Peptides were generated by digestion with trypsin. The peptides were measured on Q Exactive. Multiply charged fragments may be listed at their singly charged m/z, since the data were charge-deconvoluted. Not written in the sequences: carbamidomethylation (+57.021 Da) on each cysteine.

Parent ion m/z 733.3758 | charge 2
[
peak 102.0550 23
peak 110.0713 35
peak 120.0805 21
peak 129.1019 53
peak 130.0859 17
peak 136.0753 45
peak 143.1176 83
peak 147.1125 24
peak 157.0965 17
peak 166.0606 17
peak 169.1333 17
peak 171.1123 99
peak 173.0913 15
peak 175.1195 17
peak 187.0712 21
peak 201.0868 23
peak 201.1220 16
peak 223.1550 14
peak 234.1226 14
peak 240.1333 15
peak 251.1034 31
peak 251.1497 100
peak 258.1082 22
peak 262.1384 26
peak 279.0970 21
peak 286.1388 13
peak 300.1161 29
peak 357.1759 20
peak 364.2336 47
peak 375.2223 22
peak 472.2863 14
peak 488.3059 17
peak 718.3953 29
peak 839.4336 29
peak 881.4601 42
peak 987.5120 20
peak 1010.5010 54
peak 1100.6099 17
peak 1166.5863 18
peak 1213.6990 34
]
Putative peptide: VAEGVEYTELIDK 0.99
PTMs: none
Formula: C65H104N14O24
Theoretical neutral mass: 1464.7348 Da
Precursor error: +1.5 ppm
Matched intensity: 57%
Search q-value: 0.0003
Protein match: Oxysterol-binding protein related protein (DASC09_052910, A0AAV5QTU9)
Measured neutral mass: 1464.737 Da
Peak assignments: 102.06 [immonium E], 129.10 [y1-H2O], 130.09 [y1-NH3], 136.08 [immonium Y], 143.12 [a2], 147.11 [y1], 157.10 [internal GV], 171.11 [b2], 173.09 [internal AE-CO], 187.07 [internal EG], 201.09 [internal AE], 258.11 [internal AEG], 262.14 [y2], 286.14 [internal EGV], 357.18 [b4], 375.22 [y3], 488.31 [y4], 718.40 [y6], 881.46 [y7], 1010.50 [y8], 1166.59 [y10]